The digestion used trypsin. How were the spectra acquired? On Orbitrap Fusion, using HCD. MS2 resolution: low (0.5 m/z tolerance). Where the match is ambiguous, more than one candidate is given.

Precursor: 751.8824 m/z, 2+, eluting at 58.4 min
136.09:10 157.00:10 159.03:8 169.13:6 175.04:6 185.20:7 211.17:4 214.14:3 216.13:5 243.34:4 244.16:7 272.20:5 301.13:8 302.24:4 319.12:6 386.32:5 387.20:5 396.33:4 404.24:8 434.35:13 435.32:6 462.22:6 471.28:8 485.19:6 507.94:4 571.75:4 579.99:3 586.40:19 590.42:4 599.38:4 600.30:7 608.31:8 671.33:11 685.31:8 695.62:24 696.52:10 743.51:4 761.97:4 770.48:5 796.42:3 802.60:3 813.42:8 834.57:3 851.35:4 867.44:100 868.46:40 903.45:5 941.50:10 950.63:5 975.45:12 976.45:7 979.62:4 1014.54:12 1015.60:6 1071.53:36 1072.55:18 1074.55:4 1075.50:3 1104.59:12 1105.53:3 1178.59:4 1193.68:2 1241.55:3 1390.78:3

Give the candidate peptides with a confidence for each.
SSSGLGFPVGEVNPR
Probability correct: 99%
Next best: nothing close

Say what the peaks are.
m/z 272.20: y2
m/z 386.32: y3
m/z 485.19: y4
m/z 671.33: y6
m/z 770.48: y7
m/z 867.44: y8
m/z 434.35: y8²⁺
m/z 1014.54: y9
m/z 507.94: y9²⁺
m/z 1071.53: y10
m/z 1241.55: y12
m/z 319.12: b4
m/z 244.16: b3-H2O
m/z 301.13: b4-H2O
m/z 471.28: b6-H2O
m/z 404.24: a5
m/z 608.31: a7
m/z 157.00: b2-H2O or y1-H2O
m/z 868.46: y8 iso1
m/z 1015.60: y9 iso1
m/z 1072.55: y10 iso1

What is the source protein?
Dendrin (Ddn, Q80TS7), residues 545 to 559.